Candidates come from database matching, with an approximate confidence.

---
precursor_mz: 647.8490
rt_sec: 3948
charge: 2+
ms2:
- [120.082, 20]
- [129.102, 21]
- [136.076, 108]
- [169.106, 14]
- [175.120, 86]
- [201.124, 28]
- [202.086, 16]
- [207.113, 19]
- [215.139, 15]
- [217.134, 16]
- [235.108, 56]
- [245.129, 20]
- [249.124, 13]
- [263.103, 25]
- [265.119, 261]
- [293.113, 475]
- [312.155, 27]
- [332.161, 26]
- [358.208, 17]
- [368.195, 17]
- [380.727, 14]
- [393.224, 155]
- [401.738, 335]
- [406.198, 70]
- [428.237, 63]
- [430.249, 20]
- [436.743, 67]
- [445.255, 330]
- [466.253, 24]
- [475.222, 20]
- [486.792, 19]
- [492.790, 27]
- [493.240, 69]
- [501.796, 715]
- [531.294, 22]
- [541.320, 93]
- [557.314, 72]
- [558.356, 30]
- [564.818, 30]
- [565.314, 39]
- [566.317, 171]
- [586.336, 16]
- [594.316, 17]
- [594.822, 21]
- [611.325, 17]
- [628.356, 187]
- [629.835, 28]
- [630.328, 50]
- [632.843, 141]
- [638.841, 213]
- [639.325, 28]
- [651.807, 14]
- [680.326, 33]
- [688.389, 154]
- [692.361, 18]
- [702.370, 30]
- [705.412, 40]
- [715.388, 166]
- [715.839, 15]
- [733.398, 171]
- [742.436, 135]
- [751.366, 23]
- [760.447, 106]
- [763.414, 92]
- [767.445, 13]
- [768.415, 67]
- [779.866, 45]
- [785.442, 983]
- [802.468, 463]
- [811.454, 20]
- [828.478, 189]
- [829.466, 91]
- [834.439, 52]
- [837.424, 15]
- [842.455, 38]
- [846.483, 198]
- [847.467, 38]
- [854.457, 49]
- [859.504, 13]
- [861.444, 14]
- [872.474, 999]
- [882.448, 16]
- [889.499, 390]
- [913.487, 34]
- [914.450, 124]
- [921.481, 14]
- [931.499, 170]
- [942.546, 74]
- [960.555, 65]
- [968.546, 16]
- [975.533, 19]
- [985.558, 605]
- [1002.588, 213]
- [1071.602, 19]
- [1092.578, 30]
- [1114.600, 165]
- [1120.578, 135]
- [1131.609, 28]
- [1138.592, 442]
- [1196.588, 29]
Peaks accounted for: 120.082 imm. F, 136.076 imm. Y, 175.120 y1, 201.124 internal-IS, 217.134 internal-PF-CO, 245.129 internal-PF, 265.119 a2, 293.113 b2, 332.161 internal-SPF, 393.224 y6-NH3(2+), 401.738 y6(2+), 406.198 b3, 428.237 y3-NH3, 436.743 y7-NH3(2+), 475.222 b4-H2O, 492.790 y8-H2O(2+), 501.796 y8(2+), 541.320 y4-NH3, 557.314 y9-H2O(2+), 566.317 y9(2+), 628.356 internal-PFINR, 638.841 precursor-H2O(2+), 688.389 y5-NH3, 705.412 y5, 785.442 y6-NH3, 802.468 y6, 872.474 y7-NH3, 889.499 y7, 985.558 y8-NH3, 1002.588 y8, 1092.578 a9, 1114.600 y9-NH3, 1120.578 b9
Candidate peptides:
  YEISPFINRR, probability 0.99
Elemental formula: C59H91N17O16
Share of listed intensity explained: 66%
Bonds covered: 6 of 9
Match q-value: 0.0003
Species: Mus musculus
Precursor neutral mass: 1293.683 Da
Peptide ends: one end was not made by the enzyme
Order not shown by the fragments: F6-R9

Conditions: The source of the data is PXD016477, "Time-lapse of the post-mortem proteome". organism=Mus musculus. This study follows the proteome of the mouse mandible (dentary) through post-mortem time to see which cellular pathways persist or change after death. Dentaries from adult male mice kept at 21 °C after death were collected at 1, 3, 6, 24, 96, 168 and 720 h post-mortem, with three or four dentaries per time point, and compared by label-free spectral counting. Dentaries cleaned, crushed, HCl-demineralised; pellet resuspended in ammonium bicarbonate/DTT/urea, trypsin digested; nano-LC C18 120 min gradient on Q Exactive, DDA top-10, label-free spectral counting. Proteins were cut into peptides with trypsin. Data were collected on Q Exactive.